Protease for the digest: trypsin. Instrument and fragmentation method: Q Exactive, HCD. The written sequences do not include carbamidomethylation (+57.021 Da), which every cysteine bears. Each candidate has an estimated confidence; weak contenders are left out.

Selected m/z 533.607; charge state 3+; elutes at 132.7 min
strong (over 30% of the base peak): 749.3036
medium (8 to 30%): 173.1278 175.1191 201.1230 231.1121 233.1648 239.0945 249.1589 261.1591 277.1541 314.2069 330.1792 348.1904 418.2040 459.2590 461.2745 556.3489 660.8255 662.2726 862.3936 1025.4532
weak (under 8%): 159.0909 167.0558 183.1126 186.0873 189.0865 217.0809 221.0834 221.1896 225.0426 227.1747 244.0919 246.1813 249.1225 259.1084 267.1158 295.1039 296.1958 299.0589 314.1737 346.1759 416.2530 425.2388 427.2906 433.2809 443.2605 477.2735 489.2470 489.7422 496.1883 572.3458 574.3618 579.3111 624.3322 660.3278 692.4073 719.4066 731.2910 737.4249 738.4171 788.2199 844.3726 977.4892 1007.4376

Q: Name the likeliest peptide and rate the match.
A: LFSLLYLSEDNER
Match probability: 99%
Next best: nothing close

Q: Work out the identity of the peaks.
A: 749.3036 -> y6 | 662.2726 -> y5 | 862.3936 -> y7 | 418.2040 -> y3 | 233.1648 -> a2 | 201.1230 -> internal SL | 1025.4532 -> y8 | 175.1191 -> y1 | 330.1792 -> b3-H2O | 348.1904 -> b3 | 249.1589 -> internal LY-CO | 314.2069 -> internal SLL | 173.1278 -> internal SL-CO | 556.3489 -> b5-H2O | 277.1541 -> internal LY | 461.2745 -> b4 | 660.8255 -> y11-H2O++ | 261.1591 -> b2 | 731.2910 -> y6-H2O | 189.0865 -> internal SE-CO | 433.2809 -> a4 | 443.2605 -> b4-H2O | 719.4066 -> b6-H2O | 217.0809 -> internal SE | 477.2735 -> internal SLLY | 844.3726 -> y7-H2O | 1007.4376 -> y8-H2O | 267.1158 -> y4++ | 296.1958 -> internal SLL-H2O | 574.3618 -> b5 | 737.4249 -> b6 | 183.1126 -> internal SL-H2O | 227.1747 -> internal LL | 244.0919 -> internal NE

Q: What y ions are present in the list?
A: y1, y3, y4, y5, y6, y7 and y8.

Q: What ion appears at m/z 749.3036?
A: The signal at m/z 749.3036 corresponds to y6, namely the last 6 residues (SEDNER), charge 1+.

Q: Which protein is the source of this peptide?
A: Phosphohistidine phosphatase SixA (aq_1173, O67234), residues 108 to 120.

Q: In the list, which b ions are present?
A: b2, b3, b4, b5 and b6.